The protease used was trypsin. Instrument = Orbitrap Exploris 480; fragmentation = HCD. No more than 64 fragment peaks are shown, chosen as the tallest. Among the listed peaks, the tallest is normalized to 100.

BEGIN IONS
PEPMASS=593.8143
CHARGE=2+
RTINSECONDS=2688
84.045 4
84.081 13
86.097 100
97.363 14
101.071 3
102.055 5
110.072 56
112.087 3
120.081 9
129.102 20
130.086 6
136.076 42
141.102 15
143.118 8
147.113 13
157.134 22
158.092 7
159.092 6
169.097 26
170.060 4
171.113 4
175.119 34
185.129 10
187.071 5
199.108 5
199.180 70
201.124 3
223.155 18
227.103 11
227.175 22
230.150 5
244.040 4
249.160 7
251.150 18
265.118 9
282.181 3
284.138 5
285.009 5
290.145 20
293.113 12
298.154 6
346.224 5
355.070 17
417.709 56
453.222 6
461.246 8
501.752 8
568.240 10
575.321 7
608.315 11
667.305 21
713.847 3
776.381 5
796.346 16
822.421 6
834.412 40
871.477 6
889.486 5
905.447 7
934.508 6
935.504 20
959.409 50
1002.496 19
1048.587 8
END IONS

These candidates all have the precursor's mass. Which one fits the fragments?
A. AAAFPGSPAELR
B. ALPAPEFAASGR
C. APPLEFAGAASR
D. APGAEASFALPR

Option B. Ion matches (b and y): 1 for A, 11 for B, 3 for C and 2 for D.

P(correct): 0.99
Annotation: 175.119 -> y1; 461.246 -> y5; 608.315 -> y6; 834.412 -> y8; 417.709 -> y8^2+; 905.447 -> y9; 453.222 -> y9^2+; 1002.496 -> y10; 501.752 -> y10^2+; 185.129 -> b2; 282.181 -> b3; 158.092 -> y1-17; 157.134 -> a2; 84.045 -> imm. E-18; 86.097 -> imm. L/I; 102.055 -> imm. E; 112.087 -> imm. R-17; 120.081 -> imm. F